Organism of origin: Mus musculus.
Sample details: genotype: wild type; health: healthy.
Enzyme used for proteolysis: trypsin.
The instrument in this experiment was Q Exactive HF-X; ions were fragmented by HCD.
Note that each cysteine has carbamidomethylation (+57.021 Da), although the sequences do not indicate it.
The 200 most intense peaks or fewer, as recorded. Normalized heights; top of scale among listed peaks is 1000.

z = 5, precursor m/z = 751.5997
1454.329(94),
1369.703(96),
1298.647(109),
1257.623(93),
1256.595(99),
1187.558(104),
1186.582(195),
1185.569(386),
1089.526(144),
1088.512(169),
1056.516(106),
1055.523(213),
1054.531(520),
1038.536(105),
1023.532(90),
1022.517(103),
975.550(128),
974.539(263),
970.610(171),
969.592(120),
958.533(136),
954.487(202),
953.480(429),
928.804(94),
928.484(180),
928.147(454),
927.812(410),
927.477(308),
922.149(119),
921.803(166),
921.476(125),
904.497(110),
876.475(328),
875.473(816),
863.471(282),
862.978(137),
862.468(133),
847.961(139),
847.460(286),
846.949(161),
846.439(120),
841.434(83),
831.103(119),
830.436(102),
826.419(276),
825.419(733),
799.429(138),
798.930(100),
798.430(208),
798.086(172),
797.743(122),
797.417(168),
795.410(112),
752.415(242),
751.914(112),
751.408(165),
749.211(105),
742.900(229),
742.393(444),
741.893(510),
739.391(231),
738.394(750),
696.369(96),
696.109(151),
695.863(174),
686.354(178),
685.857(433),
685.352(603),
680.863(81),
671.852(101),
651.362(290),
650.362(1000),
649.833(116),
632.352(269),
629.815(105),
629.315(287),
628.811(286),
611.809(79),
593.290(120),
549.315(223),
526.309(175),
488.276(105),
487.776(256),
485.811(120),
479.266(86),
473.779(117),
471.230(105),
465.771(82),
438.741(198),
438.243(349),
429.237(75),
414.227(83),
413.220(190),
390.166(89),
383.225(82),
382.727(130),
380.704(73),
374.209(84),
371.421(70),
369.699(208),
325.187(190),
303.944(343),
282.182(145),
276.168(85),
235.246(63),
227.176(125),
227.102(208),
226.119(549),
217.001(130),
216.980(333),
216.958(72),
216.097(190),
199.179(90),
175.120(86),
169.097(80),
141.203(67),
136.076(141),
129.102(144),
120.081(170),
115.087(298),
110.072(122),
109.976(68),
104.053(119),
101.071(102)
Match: ALHNLTPQVPEYIAMHVFPALLLMTQSPDLHTR
Reliability: confident, 99%
Mods: none
Calculated monoisotopic mass: 3752.9535 Da
Precursor error: +2.3 ppm
Bonds covered: 17 of 32
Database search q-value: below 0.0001
Neutral mass: 3752.962 Da
Stretches of unproven order: A1-L5, P10-M15, H16-F18, P19-L22, P28-D29
Annotation: 650.362 (b6) | 875.473 (b8) | 738.394 (y6) | 825.419 (y7) | 226.119 (int PQ) | 1054.531 (y9) | 928.147 (y24+++ M+2) | 953.480 (y8) | 927.812 (y24+++ M+1) | 1185.569 (y10) | 438.243 (b8++) | 876.475 (b8 M+1) | 927.477 (y24+++) | 651.362 (b6 M+1) | 826.419 (y7 M+1) | 632.352 (b6-H2O) | 974.539 (b9) | 487.776 (b9++) | 739.391 (y6 M+1) | 549.315 (b5) | 369.699 (y6++) | 227.102 (int PE) | 954.487 (y8 M+1) | 438.741 (b8++ M+1) | 1186.582 (y10 M+1) | 325.187 (int PQV) | 413.220 (y3) | 216.097 (int QS) | 928.484 (y24+++ M+3) | 526.309 (y4) | 120.081 (immonium F) | 846.949 (y15++) | 282.182 (int PAL) | 136.076 (immonium Y) | 975.550 (b9 M+1) | 227.176 (int LL) | 110.072 (immonium H) | 593.290 (y10++) | 104.053 (immonium M) | 649.833 (y11++) | 1298.647 (y11) | 1038.536 (y18++) | 488.276 (b9++ M+1) | 1022.517 (b18-H2O++) | 101.071 (immonium Q) | 199.179 (int LL-CO) | 390.166 (int PEY) | 479.266 (b9-NH3++) | 175.120 (y1) | 276.168 (y2) | 374.209 (b7++) | 414.227 (y3 M+1) | 169.097 (int PA) | 429.237 (b8-H2O++)